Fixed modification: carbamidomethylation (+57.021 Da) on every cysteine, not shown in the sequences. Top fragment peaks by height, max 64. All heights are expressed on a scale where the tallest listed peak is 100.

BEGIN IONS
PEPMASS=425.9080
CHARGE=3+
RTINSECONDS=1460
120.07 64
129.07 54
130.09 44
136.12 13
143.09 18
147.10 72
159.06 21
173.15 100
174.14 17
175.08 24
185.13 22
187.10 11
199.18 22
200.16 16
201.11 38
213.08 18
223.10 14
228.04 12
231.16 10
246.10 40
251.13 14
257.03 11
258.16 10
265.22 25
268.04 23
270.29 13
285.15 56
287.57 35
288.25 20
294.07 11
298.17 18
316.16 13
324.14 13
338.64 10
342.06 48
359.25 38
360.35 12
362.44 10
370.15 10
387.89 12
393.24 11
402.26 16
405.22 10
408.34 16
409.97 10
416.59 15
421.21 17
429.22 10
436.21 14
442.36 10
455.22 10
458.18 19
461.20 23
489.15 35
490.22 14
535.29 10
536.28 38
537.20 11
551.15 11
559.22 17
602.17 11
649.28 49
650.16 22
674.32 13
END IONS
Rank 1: FHGFIDTVLVK
Confidence in the match: 99%
PTMs: none; Backbone bonds with an ion: 9 of 10; Measured neutral mass: 1274.702 Da
Identified fragments: y1 at 147.10, y2 at 246.10, y3 at 359.25, y4 at 458.18, y5 at 559.22, y6 at 674.32, b2 at 285.15, b2²⁺ at 143.09, b3 at 342.06, b4 at 489.15, b5 at 602.17, y1-H2O at 129.07, a2 at 257.03, a4 at 461.20, imm F at 120.07, y3 M+1 at 360.35, b4 M+1 at 490.22

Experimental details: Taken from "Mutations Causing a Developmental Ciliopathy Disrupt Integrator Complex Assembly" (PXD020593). The study's record names Drosophila melanogaster and Homo sapiens. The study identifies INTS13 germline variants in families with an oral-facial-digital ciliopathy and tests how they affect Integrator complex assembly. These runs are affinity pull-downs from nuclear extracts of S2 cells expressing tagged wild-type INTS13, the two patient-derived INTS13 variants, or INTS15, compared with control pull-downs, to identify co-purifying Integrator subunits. The proteins had been digested by trypsin. The experiment used Orbitrap Fusion as its mass spectrometer. Fragments were measured at unit resolution, so match them within 0.5 m/z.